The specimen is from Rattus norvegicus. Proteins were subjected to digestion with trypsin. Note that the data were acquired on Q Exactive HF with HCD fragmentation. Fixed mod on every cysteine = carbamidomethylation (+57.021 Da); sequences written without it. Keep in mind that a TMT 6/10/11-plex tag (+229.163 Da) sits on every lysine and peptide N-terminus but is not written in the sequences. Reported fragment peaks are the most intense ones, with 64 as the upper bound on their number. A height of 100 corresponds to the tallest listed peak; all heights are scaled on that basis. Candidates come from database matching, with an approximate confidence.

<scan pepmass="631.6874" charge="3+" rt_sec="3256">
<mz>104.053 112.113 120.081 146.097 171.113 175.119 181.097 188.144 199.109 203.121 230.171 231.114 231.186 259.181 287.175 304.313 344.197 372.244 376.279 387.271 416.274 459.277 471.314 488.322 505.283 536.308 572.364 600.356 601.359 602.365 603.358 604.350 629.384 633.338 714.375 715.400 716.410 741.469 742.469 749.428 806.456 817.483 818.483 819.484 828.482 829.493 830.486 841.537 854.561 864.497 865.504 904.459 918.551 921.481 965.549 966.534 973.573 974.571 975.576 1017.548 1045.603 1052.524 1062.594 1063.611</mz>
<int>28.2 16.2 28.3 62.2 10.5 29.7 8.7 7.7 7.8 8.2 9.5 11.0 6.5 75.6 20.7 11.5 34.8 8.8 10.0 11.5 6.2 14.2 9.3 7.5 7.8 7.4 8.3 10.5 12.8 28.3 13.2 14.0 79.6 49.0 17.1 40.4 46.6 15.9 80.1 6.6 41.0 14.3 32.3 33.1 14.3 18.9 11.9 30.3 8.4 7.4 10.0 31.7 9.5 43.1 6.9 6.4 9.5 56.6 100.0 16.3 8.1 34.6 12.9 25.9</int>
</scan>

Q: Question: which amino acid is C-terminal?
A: Arginine, R.

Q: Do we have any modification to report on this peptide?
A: Negative.

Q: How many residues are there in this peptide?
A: 15 residues long.

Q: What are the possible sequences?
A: {"TQLGLVMDGFNSLLR": 0.99}

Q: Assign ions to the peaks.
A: 104.05 is imm(M); 120.08 is imm(F); 175.12 is y1; 230.17 is tag ion; 459.28 is b2; 488.32 is y4; 572.36 is b3; 602.37 is y5; 629.38 is b4; 742.47 is b5; 749.43 is y6; 806.46 is y7; 841.54 is b6; 904.46 is y8-NH3; 921.48 is y8; 1052.52 is y9

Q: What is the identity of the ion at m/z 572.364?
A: The peak at m/z 572.364 is b3: the first 3 residues (TQL), charge 1+.